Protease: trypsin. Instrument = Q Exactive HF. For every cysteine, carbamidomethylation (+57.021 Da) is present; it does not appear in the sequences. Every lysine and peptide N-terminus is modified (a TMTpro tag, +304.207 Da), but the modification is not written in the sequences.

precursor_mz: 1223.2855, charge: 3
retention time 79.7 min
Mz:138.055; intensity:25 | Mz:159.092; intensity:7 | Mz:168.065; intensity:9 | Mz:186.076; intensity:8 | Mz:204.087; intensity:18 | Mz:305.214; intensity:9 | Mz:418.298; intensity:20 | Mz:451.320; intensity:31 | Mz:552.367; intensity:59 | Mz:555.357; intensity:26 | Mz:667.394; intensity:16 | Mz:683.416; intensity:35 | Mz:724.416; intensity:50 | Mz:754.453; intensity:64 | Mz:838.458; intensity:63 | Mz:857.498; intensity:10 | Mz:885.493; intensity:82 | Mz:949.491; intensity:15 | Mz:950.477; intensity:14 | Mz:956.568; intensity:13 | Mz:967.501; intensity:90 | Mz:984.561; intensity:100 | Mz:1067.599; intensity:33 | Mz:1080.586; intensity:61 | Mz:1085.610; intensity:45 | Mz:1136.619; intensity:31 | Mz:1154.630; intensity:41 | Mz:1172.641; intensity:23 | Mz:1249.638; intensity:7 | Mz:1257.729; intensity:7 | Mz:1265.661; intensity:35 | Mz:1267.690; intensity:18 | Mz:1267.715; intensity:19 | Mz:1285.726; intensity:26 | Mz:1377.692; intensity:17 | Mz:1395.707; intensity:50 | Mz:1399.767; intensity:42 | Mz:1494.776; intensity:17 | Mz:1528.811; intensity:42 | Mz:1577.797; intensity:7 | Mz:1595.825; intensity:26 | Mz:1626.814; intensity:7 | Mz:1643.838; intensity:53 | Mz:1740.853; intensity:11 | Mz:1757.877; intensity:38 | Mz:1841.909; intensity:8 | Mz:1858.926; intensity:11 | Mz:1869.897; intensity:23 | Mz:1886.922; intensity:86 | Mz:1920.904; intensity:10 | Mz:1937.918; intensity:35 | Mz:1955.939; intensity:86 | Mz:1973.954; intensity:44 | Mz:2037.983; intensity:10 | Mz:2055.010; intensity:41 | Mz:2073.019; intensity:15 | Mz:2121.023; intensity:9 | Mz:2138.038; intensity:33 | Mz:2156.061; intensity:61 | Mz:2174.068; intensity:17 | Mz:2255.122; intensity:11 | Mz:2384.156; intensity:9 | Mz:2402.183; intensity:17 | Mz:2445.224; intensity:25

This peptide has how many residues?
The peptide has 27 residues.

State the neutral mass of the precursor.
3666.835 Da, which is the difference m/z − 1.00728 multiplied by 3.

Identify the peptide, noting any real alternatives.
#1 IHQAMVTSLNEDNESVTVEWIENGDTK | 0.99

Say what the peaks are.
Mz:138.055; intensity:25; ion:? | Mz:159.092; intensity:7; ion:imm(W) | Mz:168.065; intensity:9; ion:? | Mz:186.076; intensity:8; ion:? | Mz:204.087; intensity:18; ion:? | Mz:305.214; intensity:9; ion:whole tag | Mz:418.298; intensity:20; ion:b1 | Mz:451.320; intensity:31; ion:y1 | Mz:552.367; intensity:59; ion:y2 | Mz:555.357; intensity:26; ion:b2 | Mz:667.394; intensity:16; ion:y3 | Mz:683.416; intensity:35; ion:b3 | Mz:724.416; intensity:50; ion:y4 | Mz:754.453; intensity:64; ion:b4 | Mz:838.458; intensity:63; ion:y5 | Mz:857.498; intensity:10; ion:a5 | Mz:885.493; intensity:82; ion:b5 | Mz:949.491; intensity:15; ion:y6-H2O | Mz:950.477; intensity:14; ion:y6-NH3 | Mz:956.568; intensity:13; ion:a6 | Mz:967.501; intensity:90; ion:y6 | Mz:984.561; intensity:100; ion:b6 | Mz:1067.599; intensity:33; ion:b7-H2O | Mz:1080.586; intensity:61; ion:y7 | Mz:1085.610; intensity:45; ion:b7 | Mz:1136.619; intensity:31; ion:? | Mz:1154.630; intensity:41; ion:b8-H2O | Mz:1172.641; intensity:23; ion:b8 | Mz:1249.638; intensity:7; ion:y8-NH3 | Mz:1257.729; intensity:7; ion:a9 | Mz:1265.661; intensity:35; ion:? | Mz:1267.690; intensity:18; ion:? | Mz:1267.715; intensity:19; ion:b9-H2O | Mz:1285.726; intensity:26; ion:b9 | Mz:1377.692; intensity:17; ion:y9-H2O | Mz:1395.707; intensity:50; ion:y9 | Mz:1399.767; intensity:42; ion:b10 | Mz:1494.776; intensity:17; ion:y10 | Mz:1528.811; intensity:42; ion:b11 | Mz:1577.797; intensity:7; ion:? | Mz:1595.825; intensity:26; ion:y11 | Mz:1626.814; intensity:7; ion:b12-NH3 | Mz:1643.838; intensity:53; ion:b12 | Mz:1740.853; intensity:11; ion:b13-NH3 | Mz:1757.877; intensity:38; ion:b13 | Mz:1841.909; intensity:8; ion:? | Mz:1858.926; intensity:11; ion:a14 | Mz:1869.897; intensity:23; ion:b14-NH3 | Mz:1886.922; intensity:86; ion:b14 | Mz:1920.904; intensity:10; ion:? | Mz:1937.918; intensity:35; ion:? | Mz:1955.939; intensity:86; ion:b15-H2O | Mz:1973.954; intensity:44; ion:b15 | Mz:2037.983; intensity:10; ion:? | Mz:2055.010; intensity:41; ion:b16-H2O | Mz:2073.019; intensity:15; ion:b16 | Mz:2121.023; intensity:9; ion:? | Mz:2138.038; intensity:33; ion:? | Mz:2156.061; intensity:61; ion:b17-H2O | Mz:2174.068; intensity:17; ion:b17 | Mz:2255.122; intensity:11; ion:b18-H2O | Mz:2384.156; intensity:9; ion:b19-H2O | Mz:2402.183; intensity:17; ion:b19 | Mz:2445.224; intensity:25; ion:?